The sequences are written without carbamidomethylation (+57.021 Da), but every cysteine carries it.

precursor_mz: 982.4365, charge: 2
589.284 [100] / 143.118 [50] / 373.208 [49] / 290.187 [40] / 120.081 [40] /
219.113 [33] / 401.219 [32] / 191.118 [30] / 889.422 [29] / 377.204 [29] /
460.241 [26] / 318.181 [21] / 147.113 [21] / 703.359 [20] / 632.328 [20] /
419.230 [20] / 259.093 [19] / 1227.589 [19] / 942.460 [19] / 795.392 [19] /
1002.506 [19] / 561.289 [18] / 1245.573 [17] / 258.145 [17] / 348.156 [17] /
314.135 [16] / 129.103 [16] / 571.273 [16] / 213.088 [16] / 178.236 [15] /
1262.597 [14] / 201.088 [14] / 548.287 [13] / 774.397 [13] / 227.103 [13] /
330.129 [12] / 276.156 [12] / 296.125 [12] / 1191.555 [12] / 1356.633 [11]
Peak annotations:
147.113  y1
276.156  y2
373.208  y3
460.241  y4
561.289  y5
632.328  y6
795.392  y7
942.460  y8
1227.589  y11
1356.633  y12
219.113  b2
348.156  b3
129.103  y1-H2O
258.145  y2-H2O
191.118  a2
296.125  int(SPE-H2O)
314.135  int(SPE)
330.129  int(AEE)
120.081  Imm-F
First choice: FAEEMEGEVFYATSPEK
Probability: 99%
Alternatives: none
Mods: none
Monoisotopic mass: 1962.8557 Da
Precursor mass error: +1.4 ppm
Intensity explained: 44%
Bond coverage: 12 of 16
Protein: Aggrecan core protein (ACAN, P16112)
Taxon: Homo sapiens
Neutral mass: 1962.858 Da

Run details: The biological material was derived from Homo sapiens. Sample conditions: material: nucleus pulposus; treatment: ex vivo explant culture with heavy arginine and lysine in hypoxia (1% oxygen); time: 7 days; medium: arginine- and lysine-free alpha-MEM with 10% dialysed FBS, Arg6 and Lys4. The protease used was trypsin. Precursors were fragmented using HCD; instrument: Orbitrap Fusion Lumos.